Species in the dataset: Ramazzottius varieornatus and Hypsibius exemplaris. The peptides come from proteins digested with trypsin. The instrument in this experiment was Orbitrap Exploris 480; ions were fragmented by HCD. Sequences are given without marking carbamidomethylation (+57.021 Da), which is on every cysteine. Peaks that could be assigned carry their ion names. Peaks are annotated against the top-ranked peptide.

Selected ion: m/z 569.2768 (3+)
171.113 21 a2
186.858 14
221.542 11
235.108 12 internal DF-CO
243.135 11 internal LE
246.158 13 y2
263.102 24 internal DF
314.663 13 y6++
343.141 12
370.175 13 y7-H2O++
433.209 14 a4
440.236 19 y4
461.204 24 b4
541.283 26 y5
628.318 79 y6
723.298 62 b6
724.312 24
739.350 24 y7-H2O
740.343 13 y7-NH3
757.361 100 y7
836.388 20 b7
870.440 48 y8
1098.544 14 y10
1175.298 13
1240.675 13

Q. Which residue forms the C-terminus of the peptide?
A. Residue: arginine (R).

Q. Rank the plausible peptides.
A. PTDFFDLLESTGHAR
Confidence in the match: high, 99%

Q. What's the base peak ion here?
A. Identity of m/z 757.361: y7 - the last 7 residues (ESTGHAR), charge 1+.

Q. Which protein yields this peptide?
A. Vitellogenin (RvY_01073-1, A0A1D1UL42, Ramazzottius varieornatus), residues 300 to 314.

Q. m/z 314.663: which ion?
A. The annotation at m/z 314.663 is y6++, which stands for the last 6 residues (STGHAR), charge 2+.

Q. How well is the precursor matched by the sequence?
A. m/z (calc) = 569.2775; error = -1.3 ppm.